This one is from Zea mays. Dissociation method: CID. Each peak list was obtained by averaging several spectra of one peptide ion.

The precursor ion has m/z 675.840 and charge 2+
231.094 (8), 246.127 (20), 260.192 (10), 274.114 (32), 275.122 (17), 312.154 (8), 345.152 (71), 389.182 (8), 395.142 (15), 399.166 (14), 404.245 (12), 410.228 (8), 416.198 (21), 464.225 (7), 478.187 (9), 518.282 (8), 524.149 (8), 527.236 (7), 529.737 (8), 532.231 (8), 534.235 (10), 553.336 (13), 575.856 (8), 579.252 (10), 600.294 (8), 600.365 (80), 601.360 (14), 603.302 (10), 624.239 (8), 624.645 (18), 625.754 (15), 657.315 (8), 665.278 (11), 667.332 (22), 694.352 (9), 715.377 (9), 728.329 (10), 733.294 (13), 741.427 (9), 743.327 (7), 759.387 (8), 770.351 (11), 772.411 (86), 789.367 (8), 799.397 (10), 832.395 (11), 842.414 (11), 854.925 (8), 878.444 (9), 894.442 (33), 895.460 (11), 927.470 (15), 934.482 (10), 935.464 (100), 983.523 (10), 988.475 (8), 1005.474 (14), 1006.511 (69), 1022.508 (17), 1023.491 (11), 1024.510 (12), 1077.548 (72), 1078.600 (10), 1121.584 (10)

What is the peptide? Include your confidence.
C[+57.0215]LAAYGDPVSAVK, confident, 99%

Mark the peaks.
  935.464 y9
  772.411 y8
  600.365 y6
  1077.548 y11
  345.152 b3
  1006.511 y10
  274.114 b2
  667.332 precursor-NH3²⁺
  416.198 b4
  246.127 a2
  601.360 y6+i
  733.294 b7-H2O
  404.245 y4
  579.252 b5
  715.377 y7
  312.154 internal DPV
  988.475 y10-H2O

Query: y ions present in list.
y4, y6, y7, y8, y9, y10 and y11.

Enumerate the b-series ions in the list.
b2, b3, b4 and b5.